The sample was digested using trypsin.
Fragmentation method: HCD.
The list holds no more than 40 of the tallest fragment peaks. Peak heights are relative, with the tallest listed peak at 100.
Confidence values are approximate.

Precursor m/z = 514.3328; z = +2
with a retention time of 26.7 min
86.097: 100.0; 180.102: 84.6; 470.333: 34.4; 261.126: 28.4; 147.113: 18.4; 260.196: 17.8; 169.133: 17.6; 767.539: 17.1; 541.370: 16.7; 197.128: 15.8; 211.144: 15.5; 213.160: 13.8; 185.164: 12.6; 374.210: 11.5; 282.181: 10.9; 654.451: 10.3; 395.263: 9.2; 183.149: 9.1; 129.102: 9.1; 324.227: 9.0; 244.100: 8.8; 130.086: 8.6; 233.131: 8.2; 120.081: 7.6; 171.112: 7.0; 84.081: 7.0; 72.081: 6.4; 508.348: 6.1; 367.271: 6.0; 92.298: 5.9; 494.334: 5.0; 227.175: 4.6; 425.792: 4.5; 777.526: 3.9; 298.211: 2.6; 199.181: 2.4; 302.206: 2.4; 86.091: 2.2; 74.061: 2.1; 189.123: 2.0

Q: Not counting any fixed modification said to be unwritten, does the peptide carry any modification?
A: Reportable modification: yes; oxidation on M2.

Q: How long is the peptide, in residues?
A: Its length is 9 residues.

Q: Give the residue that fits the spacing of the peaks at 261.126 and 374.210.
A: The spacing comes out at 113.084. That corresponds to leucine or isoleucine (L/I), residue mass 113.084.

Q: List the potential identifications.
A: LM(+15.99)LLAPIIK
Match probability: 99%
Competing matches: -

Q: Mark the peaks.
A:
immonium L/I 86.10
y4 470.33
b2 261.13
y1 147.11
y2 260.20
y7 767.54
y5 541.37
b2-CH4SO 197.13
int. PI 211.14
b3 374.21
int. LAP 282.18
y6 654.45
int. LLAP 395.26
int. PI-CO 183.15
y1-H2O 129.10
int. PII 324.23
y1-NH3 130.09
a2 233.13
immonium K-NH3 84.08
b5-CH4SO 494.33
int. LL 227.18
int. LLA 298.21
int. LL-CO 199.18

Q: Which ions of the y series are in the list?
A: y1, y2, y4, y5, y6 and y7.

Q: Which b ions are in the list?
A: b2 and b3.

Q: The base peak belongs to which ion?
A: That peak, m/z 86.097, is immonium L/I: the immonium ion of leucine or isoleucine.